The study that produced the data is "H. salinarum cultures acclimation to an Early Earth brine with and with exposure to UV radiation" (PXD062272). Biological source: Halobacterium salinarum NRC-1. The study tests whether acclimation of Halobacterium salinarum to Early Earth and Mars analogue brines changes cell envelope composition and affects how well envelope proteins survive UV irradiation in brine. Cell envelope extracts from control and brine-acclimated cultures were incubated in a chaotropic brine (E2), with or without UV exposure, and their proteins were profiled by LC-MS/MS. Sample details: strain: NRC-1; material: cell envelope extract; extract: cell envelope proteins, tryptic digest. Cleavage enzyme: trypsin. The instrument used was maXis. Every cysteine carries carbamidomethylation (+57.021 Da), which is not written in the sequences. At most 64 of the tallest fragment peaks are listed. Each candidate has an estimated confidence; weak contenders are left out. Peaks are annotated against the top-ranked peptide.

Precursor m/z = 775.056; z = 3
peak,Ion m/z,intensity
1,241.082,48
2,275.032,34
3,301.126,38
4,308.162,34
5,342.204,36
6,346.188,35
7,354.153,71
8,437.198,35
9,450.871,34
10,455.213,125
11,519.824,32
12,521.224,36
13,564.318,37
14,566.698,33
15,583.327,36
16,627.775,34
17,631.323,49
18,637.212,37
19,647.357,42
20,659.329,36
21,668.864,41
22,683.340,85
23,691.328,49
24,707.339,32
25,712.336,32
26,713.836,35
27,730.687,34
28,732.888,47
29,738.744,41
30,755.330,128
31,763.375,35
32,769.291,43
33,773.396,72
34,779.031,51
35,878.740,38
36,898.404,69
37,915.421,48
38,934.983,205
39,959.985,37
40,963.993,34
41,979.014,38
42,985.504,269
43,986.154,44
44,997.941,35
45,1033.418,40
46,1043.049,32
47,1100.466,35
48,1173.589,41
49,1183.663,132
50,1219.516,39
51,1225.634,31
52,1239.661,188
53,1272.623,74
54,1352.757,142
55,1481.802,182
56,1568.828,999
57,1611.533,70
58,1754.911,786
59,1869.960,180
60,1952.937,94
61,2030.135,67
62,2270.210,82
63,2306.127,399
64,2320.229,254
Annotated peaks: y12 (1239.66), y13 (1352.76), y14 (1481.80), y15 (1568.83), y16 (1754.91), y17^2 (934.98), y18^2 (985.50), b2 (241.08), b4 (455.21), b6 (755.33), y11-NH3^2 (583.33), y14-NH3^2 (732.89), b4-H2O (437.20), NW internal (301.13)
Candidates:
- [Gln->pyro-Glu]-QEITNWSELGGPDRDILALGR [high]
Chemical formula: C101H159N29O34
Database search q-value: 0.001
Protein match: ABC-type transport system periplasmicsubstrate-binding protein (Probable substrate phosphate) (yqgG, Q9HML5)
Species: Halobacterium salinarum
Precursor neutral mass: 2322.146 Da